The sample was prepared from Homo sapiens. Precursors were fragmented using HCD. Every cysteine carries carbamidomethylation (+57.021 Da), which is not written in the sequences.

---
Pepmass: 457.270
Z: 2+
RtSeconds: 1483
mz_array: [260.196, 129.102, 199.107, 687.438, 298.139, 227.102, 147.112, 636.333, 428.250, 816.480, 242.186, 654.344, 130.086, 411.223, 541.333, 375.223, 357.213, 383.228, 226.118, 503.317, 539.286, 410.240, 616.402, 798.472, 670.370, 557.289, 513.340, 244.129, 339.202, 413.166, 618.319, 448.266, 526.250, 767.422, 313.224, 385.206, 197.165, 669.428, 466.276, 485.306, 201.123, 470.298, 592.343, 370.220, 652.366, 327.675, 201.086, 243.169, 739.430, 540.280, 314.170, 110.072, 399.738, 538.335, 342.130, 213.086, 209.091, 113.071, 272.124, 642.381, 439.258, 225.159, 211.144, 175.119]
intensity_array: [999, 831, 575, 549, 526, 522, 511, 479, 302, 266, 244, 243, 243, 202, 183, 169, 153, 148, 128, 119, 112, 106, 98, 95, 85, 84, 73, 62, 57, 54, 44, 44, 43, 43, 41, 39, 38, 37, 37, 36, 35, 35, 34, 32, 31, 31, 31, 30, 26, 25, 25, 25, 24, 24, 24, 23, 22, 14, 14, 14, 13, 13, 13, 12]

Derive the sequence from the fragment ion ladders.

A neutral mass of 912.525 Da follows from the precursor at m/z 457.270 with charge 2+.

y series, read from the C-terminus, beginning at water plus a proton (19.018):
y1 147.112: +128.094 = K
y2 260.196: +113.084 = L/I
y3 375.223: +115.027 = D
y4 503.317: +128.094 = K
y5 616.402: +113.085 = L/I
y6 687.438: +71.036 = A
y7 816.480: +129.042 = E
Final y -> MH+: 97.05 = P

b ladder, read from the N-terminal end, beginning with a proton (1.007):
b2 227.102: +226.095 = a mass that would fit E + P
b3 298.139: +71.037 = A
b4 411.223: +113.084 = L/I
b6 654.344: +243.121 = a mass that would fit D + K, or R + S
b7 767.422: +113.078 = L/I
Interval from the last b ion to the full peptide (MH+ less H2O): 128.10 = K

The matched peptide is PEALKDIK, calculated mass 912.528 Da. Caveat: nothing in these steps tells L from I.

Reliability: almost certain
Explained peaks: y_2 (260.196) | y_1-H2O (129.102) | a_2 (199.107) | y_6 (687.438) | b_3 (298.139) | b_2 (227.102) | y_1 (147.112) | b_6-H2O (636.333) | internal ALKD (428.250) | y_7 (816.480) | y_2-H2O (242.186) | b_6 (654.344) | y_1-NH3 (130.086) | b_4 (411.223) | y_3 (375.223) | y_3-H2O (357.213) | a_4 (383.228) | y_4 (503.317) | y_5 (616.402) | y_7-H2O (798.472) | internal KD (244.129) | precursor-H2O++ (448.266) | b_7 (767.422) | internal ALK (313.224) | y_6-H2O (669.428) | y_4-H2O (485.306) | internal LKDI (470.298) | b_6++ (327.675) | internal EA (201.086) | y_2-NH3 (243.169) | a_7 (739.430) | internal EAL (314.170) | y_7-H2O++ (399.738) | b_2-H2O (209.091)